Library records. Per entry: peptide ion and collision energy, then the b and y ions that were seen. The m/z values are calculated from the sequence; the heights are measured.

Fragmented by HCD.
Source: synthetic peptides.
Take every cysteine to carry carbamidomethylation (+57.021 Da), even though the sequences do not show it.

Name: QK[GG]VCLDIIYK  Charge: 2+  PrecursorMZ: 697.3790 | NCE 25
1023.554   100 y8
924.486   78 y7
310.176   60 y2
423.260   27 y3
651.371   23 y5
536.344   20 y4
147.113   19 y1
371.204   15 b2
1084.582   14 b8
470.272   13 b3
764.455   13 y6
633.350   10 y9++
971.498   10 b7
858.414   6 b6
486.253   4 b7++

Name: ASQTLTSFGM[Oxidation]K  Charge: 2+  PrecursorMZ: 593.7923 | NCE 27
686.318   100 y6
900.450   81 y8
585.270   62 y5
799.402   53 y7
388.183   22 b4
351.170   16 y3
498.238   15 y4
514.758   15 y9++
159.076   11 b2
1028.508   11 y9
287.135   9 b3
501.267   8 b5
558.274   6 y10++
147.113   5 y1
294.148   4 y2
602.314   3 b6
400.205   2 y7++

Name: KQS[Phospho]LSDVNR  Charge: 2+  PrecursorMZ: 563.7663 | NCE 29
590.289   100 y5
703.373   84 y6
388.230   75 y3
257.161   70 b2
870.372   58 y7
175.119   36 y1
499.719   23 y8++
503.257   23 y4
289.162   19 y2